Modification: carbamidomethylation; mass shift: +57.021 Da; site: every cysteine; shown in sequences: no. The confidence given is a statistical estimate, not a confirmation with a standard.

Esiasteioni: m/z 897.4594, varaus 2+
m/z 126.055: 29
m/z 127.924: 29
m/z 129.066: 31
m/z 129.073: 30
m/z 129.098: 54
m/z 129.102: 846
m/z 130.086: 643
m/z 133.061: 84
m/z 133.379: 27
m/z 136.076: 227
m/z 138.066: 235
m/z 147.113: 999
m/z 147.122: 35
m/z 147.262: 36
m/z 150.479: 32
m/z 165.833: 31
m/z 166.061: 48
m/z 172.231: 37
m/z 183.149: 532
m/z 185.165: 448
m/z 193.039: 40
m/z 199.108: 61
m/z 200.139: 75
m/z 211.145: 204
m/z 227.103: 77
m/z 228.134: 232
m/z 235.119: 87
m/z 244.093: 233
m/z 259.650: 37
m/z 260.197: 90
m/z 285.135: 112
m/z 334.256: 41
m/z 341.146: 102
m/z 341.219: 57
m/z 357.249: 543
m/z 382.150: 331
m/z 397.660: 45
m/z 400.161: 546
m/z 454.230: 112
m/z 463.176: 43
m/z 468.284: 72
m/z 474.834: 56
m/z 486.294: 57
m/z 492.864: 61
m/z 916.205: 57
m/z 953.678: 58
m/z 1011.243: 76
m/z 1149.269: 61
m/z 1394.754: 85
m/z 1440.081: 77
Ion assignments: y1-H2O+ = 129.102; y1-NH3+ = 130.086; y1+ = 147.113; internal PL-CO = 183.149; internal PE-CO = 199.108; internal NL-CO = 200.139; internal PL = 211.145; internal PE = 227.103; internal NL = 228.134; internal HP = 235.119; internal EN = 244.093; y2+ = 260.197; internal FH = 285.135; internal PEN = 341.146; y3+ = 357.249; b3-H2O+ = 382.150; b3+ = 400.161; internal PENL = 454.230; y4-H2O+ = 468.284; y4+ = 486.294; y12+ = 1394.754
Proposed peptide: DFHPENLVDQIEPLK
Estimated probability: 90%
Modified residues: none
Molecular formula: C81H124N20O26
Monoisotopic mass: 1792.8996 Da
Error: +2.6 ppm
Explained intensity: 74%
Backbone bonds with an ion: 5 of 14
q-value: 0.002
Protein match: Type VI secretion system contractile sheath small subunit (tssB, A0A191W4D2)
Residues: 104-118
Species: Vibrio anguillarum

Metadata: The sample derives from Vibrio anguillarum. Digestion was done with trypsin. Instrument: Q Exactive, HCD.